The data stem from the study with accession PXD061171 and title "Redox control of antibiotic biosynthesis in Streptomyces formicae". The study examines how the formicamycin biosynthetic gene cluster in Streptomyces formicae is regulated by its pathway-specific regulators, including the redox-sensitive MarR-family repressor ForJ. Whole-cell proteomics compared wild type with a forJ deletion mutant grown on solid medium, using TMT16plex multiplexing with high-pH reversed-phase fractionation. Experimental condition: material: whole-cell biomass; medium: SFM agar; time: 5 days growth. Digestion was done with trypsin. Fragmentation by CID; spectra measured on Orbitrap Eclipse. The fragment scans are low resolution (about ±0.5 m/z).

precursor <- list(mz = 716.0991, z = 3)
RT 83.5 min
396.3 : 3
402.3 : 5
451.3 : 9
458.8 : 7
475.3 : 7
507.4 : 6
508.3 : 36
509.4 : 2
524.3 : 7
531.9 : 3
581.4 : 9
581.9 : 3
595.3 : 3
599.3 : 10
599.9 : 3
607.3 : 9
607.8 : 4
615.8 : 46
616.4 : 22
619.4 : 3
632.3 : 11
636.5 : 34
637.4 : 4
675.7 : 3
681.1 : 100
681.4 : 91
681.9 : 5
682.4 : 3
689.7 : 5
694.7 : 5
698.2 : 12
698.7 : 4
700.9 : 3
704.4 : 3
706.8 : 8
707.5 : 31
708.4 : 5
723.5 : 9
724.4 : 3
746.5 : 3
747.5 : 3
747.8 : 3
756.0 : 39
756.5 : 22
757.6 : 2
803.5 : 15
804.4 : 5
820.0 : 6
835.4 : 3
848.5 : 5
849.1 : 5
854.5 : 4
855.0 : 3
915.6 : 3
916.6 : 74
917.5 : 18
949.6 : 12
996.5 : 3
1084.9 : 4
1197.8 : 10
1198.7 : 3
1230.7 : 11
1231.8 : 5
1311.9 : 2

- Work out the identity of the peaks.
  [(451.3, "y1"), (508.3, "y2"), (636.5, "y3"), (707.5, "y4"), (949.6, "y6"), (475.3, "y6++"), (531.9, "y7++"), (1230.7, "y9"), (615.8, "y9++"), (700.9, "y11++"), (746.5, "b5"), (803.5, "b6"), (916.6, "b7"), (507.4, "b8++"), (1197.8, "b10"), (599.3, "b10++"), (1311.9, "b11"), (756.0, "b13++"), (820.0, "b14++"), (848.5, "b15++"), (619.4, "y3-NH3"), (509.4, "y2 isotope"), (637.4, "y3 isotope"), (708.4, "y4 isotope"), (804.4, "b6 isotope"), (917.5, "b7 isotope"), (1198.7, "b10 isotope"), (1231.8, "y9 isotope")]

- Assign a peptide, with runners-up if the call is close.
    (tmtpro)-ALGSLGIPAINQAQGK(tmtpro) (0.99)

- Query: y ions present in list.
  y1, y2, y3, y4, y6, y7, y9 and y11.

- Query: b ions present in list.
  b5, b6, b7, b8, b10, b11, b13, b14 and b15.

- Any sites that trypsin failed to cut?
  There are none.